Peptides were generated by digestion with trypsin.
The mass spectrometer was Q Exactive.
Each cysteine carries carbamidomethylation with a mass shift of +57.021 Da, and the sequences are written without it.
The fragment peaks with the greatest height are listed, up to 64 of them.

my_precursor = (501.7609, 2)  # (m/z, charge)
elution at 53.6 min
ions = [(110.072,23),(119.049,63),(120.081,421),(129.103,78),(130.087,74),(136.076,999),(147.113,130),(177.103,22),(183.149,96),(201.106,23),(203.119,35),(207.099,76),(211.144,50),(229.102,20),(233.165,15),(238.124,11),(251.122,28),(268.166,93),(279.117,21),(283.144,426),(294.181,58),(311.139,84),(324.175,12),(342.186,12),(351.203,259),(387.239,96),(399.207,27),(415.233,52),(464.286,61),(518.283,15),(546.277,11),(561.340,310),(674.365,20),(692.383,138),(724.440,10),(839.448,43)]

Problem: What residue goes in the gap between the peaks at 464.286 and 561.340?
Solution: Here the gap is 97.054, a match for proline (P) with its residue mass of 97.053.

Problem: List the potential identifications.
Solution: YFMPIGFK, probability 0.99

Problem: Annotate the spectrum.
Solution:
120.081: immonium F
129.103: y1-H2O+
130.087: y1-NH3+
136.076: immonium Y
147.113: y1+
183.149: internal-PI-CO
201.106: internal-MP-CO
211.144: internal-PI
229.102: internal-MP
251.122: internal-FM-CO
268.166: internal-PIG
279.117: internal-FM
283.144: a2+
294.181: y2+
311.139: b2+
342.186: internal-MPI
351.203: y3+
399.207: internal-MPIG
415.233: internal-PIGF
464.286: y4+
561.340: y5+
692.383: y6+
839.448: y7+

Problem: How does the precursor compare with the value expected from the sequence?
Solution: Expected m/z 501.7595; deviation +2.8 ppm.

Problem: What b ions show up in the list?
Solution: b2.

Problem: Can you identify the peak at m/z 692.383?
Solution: The annotation at m/z 692.383 is y6+, which stands for the last 6 residues (MPIGFK), charge 1+.